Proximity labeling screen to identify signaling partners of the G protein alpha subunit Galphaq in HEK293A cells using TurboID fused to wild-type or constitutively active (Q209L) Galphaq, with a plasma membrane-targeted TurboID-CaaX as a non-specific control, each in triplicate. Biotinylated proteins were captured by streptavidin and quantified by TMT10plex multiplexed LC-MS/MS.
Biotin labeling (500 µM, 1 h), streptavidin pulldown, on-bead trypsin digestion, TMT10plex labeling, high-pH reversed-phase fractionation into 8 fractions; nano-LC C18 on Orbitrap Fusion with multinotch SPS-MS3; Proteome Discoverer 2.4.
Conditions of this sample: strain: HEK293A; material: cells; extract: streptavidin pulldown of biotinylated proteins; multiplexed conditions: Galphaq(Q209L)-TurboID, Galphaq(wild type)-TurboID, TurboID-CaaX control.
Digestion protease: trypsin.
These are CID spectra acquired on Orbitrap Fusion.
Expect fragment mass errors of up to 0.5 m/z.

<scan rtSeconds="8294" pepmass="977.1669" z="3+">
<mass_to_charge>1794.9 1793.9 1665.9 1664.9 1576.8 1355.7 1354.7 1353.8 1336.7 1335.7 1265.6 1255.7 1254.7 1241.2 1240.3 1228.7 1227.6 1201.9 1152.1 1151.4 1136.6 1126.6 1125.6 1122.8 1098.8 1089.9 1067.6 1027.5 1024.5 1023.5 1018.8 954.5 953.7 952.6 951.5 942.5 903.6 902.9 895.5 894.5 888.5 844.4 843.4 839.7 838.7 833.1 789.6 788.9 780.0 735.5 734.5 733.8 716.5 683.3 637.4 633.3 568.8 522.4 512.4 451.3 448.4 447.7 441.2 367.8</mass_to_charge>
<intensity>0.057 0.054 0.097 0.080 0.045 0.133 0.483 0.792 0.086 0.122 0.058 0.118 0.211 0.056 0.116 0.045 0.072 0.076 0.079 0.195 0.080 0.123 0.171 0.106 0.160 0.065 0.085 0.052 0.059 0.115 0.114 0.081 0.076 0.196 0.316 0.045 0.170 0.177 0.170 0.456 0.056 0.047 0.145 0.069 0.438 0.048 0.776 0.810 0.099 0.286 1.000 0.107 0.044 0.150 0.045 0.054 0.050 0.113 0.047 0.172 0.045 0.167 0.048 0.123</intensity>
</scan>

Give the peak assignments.
ion	m/z
y1	451.3
y2	522.4
y3	637.4
y4	734.5
y4++	367.8
y5	894.5
y5++	447.7
y6	1023.5
y6++	512.4
y7	1136.6
y7++	568.8
y8	1265.6
y8++	633.3
y11	1576.8
y11++	788.9
y12++	838.7
y13++	902.9
y18++	1122.8
y19++	1151.4
y20++	1201.9
b12	1125.6
b13	1254.7
b14	1353.8
b17	1664.9
b17++	833.1
b18	1793.9
b20++	1018.8
b21++	1098.8
b24++	1240.3
y4-H2O	716.5
b10-H2O	951.5
b18-H2O++	888.5
y4 M+1	735.5
y5 M+1	895.5
y6 M+1	1024.5
b12 M+1	1126.6
b13 M+1	1255.7
b14 M+1	1354.7
b17 M+1	1665.9
b18 M+1	1794.9

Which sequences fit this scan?
LEGDLTGPSVGVEVPDVELEC(cam)PDAK(tmtpro) (confidence 0.99)